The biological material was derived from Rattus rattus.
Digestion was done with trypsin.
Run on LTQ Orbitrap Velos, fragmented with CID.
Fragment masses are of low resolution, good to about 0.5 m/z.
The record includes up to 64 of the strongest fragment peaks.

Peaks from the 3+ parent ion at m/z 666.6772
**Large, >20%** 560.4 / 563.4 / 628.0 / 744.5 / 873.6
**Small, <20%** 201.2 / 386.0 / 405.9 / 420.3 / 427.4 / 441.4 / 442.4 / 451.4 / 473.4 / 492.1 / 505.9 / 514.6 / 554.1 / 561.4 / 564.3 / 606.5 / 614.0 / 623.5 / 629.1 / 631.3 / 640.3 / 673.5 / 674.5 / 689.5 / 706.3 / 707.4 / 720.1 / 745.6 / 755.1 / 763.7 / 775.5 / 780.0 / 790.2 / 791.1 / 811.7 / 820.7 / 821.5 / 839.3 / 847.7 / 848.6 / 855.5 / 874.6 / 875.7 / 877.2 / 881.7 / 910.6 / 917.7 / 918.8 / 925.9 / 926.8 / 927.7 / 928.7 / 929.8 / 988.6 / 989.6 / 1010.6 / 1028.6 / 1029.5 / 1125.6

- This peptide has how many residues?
  A total of 15 residues.

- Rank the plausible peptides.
  1. (+304.21)-DRFSAEDEALSNIAR, 99%

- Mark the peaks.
  - 405.9: b4 2+
- 420.3: b1
- 441.4: b5 2+
- 473.4: y4
- 505.9: b6 2+
- 560.4: y5
- 561.4: y5 M+1
- 563.4: b7 2+
- 628.0: b8 2+
- 673.5: y6
- 674.5: y6 M+1
- 720.1: b10 2+
- 744.5: y7
- 745.6: y7 M+1
- 790.2: y14 2+
- 820.7: b12 2+
- 855.5: y8-H2O
- 873.6: y8
- 874.6: y8 M+1
- 877.2: b13 2+
- 881.7: b5
- 988.6: y9
- 989.6: y9 M+1
- 1010.6: b6
- 1125.6: b7

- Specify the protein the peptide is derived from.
  Leucine-rich repeat flightless-interacting protein 2 (Lrrfip2, Q4V7E8, Rattus norvegicus), residues 15 to 29.